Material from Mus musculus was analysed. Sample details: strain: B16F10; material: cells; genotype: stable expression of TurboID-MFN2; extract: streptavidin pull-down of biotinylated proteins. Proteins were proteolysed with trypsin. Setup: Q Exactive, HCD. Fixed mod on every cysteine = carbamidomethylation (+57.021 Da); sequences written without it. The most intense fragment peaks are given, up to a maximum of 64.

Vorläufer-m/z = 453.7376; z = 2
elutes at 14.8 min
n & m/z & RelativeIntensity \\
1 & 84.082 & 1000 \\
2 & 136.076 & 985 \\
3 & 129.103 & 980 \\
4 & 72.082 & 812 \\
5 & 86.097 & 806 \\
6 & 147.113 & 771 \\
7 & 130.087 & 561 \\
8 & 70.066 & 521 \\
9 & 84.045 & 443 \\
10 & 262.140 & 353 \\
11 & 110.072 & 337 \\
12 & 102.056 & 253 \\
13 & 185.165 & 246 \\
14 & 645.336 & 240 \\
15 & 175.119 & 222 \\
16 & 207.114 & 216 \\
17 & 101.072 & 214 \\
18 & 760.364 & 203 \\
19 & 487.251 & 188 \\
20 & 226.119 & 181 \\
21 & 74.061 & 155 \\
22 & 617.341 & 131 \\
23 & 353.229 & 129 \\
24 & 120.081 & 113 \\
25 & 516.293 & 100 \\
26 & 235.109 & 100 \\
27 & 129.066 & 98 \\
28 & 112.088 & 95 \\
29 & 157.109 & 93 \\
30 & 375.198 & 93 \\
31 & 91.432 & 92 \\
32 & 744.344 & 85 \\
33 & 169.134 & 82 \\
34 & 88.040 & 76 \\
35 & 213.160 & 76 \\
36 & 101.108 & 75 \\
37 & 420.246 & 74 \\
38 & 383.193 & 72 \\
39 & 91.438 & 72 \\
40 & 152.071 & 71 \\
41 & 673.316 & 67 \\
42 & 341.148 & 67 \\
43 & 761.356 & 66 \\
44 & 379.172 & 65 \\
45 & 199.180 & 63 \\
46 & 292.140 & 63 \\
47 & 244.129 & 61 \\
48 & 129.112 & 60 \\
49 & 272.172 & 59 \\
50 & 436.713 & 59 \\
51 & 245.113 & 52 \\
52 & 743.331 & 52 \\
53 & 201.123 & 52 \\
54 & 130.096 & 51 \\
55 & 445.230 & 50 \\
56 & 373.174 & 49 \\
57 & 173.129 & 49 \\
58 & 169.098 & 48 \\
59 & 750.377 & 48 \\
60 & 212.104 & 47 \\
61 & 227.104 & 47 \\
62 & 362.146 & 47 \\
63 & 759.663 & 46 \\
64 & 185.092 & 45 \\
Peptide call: RPVYEDK
Probability correct: 99%
Elemental formula: C40H63N11O13
Monoisotopic mass: 905.4607 Da
Precursor mass error: -0.0 ppm
Source protein: Eukaryotic translation initiation factor 5B (Eif5b, Q05D44)
Protein positions: 442-448
Neutral mass: 905.461 Da
Residues the ladder does not order: R1-V3
What each peak is:
m/z 70.066: immonium P
m/z 72.082: immonium V
m/z 84.045: immonium E-H2O
m/z 84.082: immonium K-NH3
m/z 88.040: immonium D
m/z 101.108: immonium K
m/z 102.056: immonium E
m/z 112.088: immonium R-NH3
m/z 129.103: y1-H2O
m/z 129.112: a1
m/z 130.087: y1-NH3
m/z 136.076: immonium Y
m/z 147.113: y1
m/z 244.129: y2-H2O
m/z 245.113: y2-NH3
m/z 262.140: y2
m/z 353.229: b3
m/z 373.174: y3-H2O
m/z 516.293: b4
m/z 617.341: a5
m/z 645.336: b5
m/z 743.331: b6-NH3
m/z 760.364: b6